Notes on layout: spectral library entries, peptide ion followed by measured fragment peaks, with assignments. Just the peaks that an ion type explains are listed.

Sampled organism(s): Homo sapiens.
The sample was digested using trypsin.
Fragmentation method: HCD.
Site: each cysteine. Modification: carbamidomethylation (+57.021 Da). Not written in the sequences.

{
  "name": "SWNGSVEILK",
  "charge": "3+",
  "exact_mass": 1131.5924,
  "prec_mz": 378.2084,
  "data": [[129.10,44,"y1-H2O"],[130.09,48,"y1-NH3"],[147.11,98,"y1"],[159.09,30,"W immonium"],[172.07,11,"internal-NG"],[199.18,15,"internal-IL-CO"],[201.13,6,"internal-VE-CO"],[215.14,33,"internal-EI-CO"],[225.13,6,"internal-EI-H2O"],[227.18,6,"internal-IL"],[229.12,20,"internal-VE"],[241.10,20,"internal-NGS-H2O"],[242.19,15,"y2-H2O"],[243.14,35,"internal-EI"],[246.13,46,"a2"],[259.11,8,"internal-NGS"],[260.20,93,"y2"],[274.12,52,"b2"],[301.13,7,"internal-WN"],[342.20,11,"internal-VEI"],[373.28,44,"y3"],[427.18,8,"b4-H2O"],[445.19,22,"b4"],[484.32,62,"y4-H2O"],[502.33,100,"y4"],[504.22,7,"a5"],[514.21,24,"b5-H2O"],[515.20,14,"b5-NH3"],[532.22,7,"b5"],[601.40,29,"y5"]]
}
Confidence: 99%

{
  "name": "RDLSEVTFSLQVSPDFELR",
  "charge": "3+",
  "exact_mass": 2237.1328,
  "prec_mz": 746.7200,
  "data": [[120.08,29,"F immonium"],[173.13,8,"internal-LS-CO"],[175.12,12,"y1"],[183.11,3,"internal-LS-H2O"],[200.14,4,"internal-QV-CO"],[201.12,17,"internal-LS"],[213.09,5,"internal-PD"],[217.10,7,"internal-FS-H2O"],[228.13,4,"internal-QV"],[229.12,2,"internal-DL"],[235.11,4,"internal-FS"],[242.15,11,"internal-LQ"],[249.12,4,"internal-TF"],[288.20,17,"y2"],[329.18,6,"internal-SLQ"],[388.70,20,"y6 2+"],[392.20,16,"b7-H2O 2+"],[401.21,16,"b7 2+"],[432.22,8,"y7 2+"],[465.74,12,"b8-H2O 2+"],[509.26,29,"b9-H2O 2+"],[518.26,13,"b9 2+"],[536.78,7,"y9-H2O 2+"],[564.32,28,"y4"],[565.80,10,"b10-H2O 2+"],[601.30,25,"b5"],[662.32,4,"y5-NH3"],[672.37,6,"a6"],[679.34,14,"y5"],[688.36,6,"b12 2+"],[700.36,42,"b6"],[759.37,3,"y6-NH3"],[773.41,4,"a7"],[776.40,63,"y6"],[783.40,23,"b7-H2O"],[801.41,33,"b7"],[863.43,100,"y7"],[920.49,7,"a8"],[948.48,20,"b8"],[962.50,68,"y8"],[1007.52,4,"a9"],[1017.50,45,"b9-H2O"],[1035.51,32,"b9"],[1072.55,4,"y9-H2O"],[1073.53,15,"y9-NH3"],[1090.56,33,"y9"],[1120.60,9,"a10"],[1148.60,21,"b10"],[1203.64,6,"y10"],[1276.65,15,"b11"],[1290.67,5,"y11"]]
}
Confidence: 99%

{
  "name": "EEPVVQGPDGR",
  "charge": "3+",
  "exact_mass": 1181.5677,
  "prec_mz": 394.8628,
  "data": [[127.09,6,"internal-GP-CO"],[155.08,4,"internal-GP"],[158.09,5,"y1-NH3"],[169.13,59,"internal-PV-CO"],[175.12,7,"y1"],[197.13,42,"internal-PV"],[213.09,16,"internal-PD"],[213.61,4,"y4-H2O 2+"],[215.11,5,"y2-NH3"],[222.61,36,"y4 2+"],[228.13,4,"internal-VQ"],[231.10,12,"a2"],[232.14,92,"y2"],[241.08,18,"b2-H2O"],[251.12,8,"y5 2+"],[259.09,19,"b2"],[270.11,4,"internal-GPD"],[296.20,19,"internal-PVV"],[306.15,11,"y6-H2O 2+"],[330.14,3,"y3-NH3"],[338.13,22,"b3-H2O"],[347.17,38,"y3"],[356.14,12,"b3"],[424.26,5,"internal-PVVQ"],[427.22,5,"a4"],[437.20,23,"b4-H2O"],[444.22,35,"y4"],[455.21,22,"b4"],[462.75,4,"y9 2+"],[481.28,4,"internal-PVVQG"],[484.22,5,"y5-NH3"],[501.24,100,"y5"],[526.29,3,"a5"],[536.27,5,"b5-H2O"],[554.28,14,"b5"],[611.29,6,"y6-H2O"],[612.27,37,"y6-NH3"],[629.30,15,"y6"],[728.37,23,"y7"],[827.44,4,"y8"]]
}
Confidence: 99%